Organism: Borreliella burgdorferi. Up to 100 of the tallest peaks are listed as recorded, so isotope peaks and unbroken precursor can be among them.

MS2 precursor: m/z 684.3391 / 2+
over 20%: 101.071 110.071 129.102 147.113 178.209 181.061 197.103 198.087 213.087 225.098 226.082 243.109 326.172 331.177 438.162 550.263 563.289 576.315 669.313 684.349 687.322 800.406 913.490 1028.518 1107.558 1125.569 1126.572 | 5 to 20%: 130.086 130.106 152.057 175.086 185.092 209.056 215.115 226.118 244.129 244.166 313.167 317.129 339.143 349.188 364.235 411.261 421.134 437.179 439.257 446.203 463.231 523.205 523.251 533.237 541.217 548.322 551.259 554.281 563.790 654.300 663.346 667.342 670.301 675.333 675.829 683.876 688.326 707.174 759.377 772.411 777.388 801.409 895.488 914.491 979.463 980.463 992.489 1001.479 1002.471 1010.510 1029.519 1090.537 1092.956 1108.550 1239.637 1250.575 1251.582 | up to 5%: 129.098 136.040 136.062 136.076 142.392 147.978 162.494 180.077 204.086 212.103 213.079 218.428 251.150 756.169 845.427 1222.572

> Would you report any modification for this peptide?
Yes. What should be reported: oxidation on W10.

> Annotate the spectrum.
147.113 is y1 +K, 349.188 is y2 +W(+15.99), 463.231 is y3 +N, 550.263 is y4 +S, 687.322 is y5 +H, 800.406 is y6 +I, 913.490 is y7 +L, 1028.518 is y8 +D, 1125.569 is y9 +P, 563.289 is y9++, 243.109 is b2 +QN, 129.102 is y1-H2O, 130.086 is y1-NH3, 331.177 is y2-H2O, 446.203 is y3-NH3, 533.237 is y4-NH3, 669.313 is y5-H2O, 670.301 is y5-NH3, 895.488 is y7-H2O, 1010.510 is y8-H2O, 1107.558 is y9-H2O, 554.281 is y9-H2O++, 225.098 is b2-H2O, 226.082 is b2-NH3, 437.179 is b4-H2O, 438.162 is b4-NH3, 663.346 is b6-H2O, 1001.479 is b9-H2O, 1002.471 is b9-NH3, 101.071 is a1, 215.115 is a2, 675.333 is p-H2O++, 675.829 is p-NH3++, 684.349 is p++, 185.092 is int(PD-CO), 212.103 is int(NP), 213.087 is int(PD), 251.150 is int(IH), 317.129 is int(NW(+15.99)), 326.172 is int(PDL), 339.143 is int(HSN), 364.235 is int(LIH), 439.257 is int(PDLI), 541.217 is int(HSNW(+15.99)), 576.315 is int(PDLIH), 110.071 is imm. H, 130.106 is y1-H2O isotope, 551.259 is y4 isotope, 563.790 is y9++ isotope, 688.326 is y5 isotope, 801.409 is y6 isotope, 914.491 is y7 isotope, 1029.519 is y8 isotope, 1108.550 is y9-H2O isotope, 1126.572 is y9 isotope

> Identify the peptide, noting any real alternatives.
QNPDLIHSNW(+15.99)K
Match probability: 0.99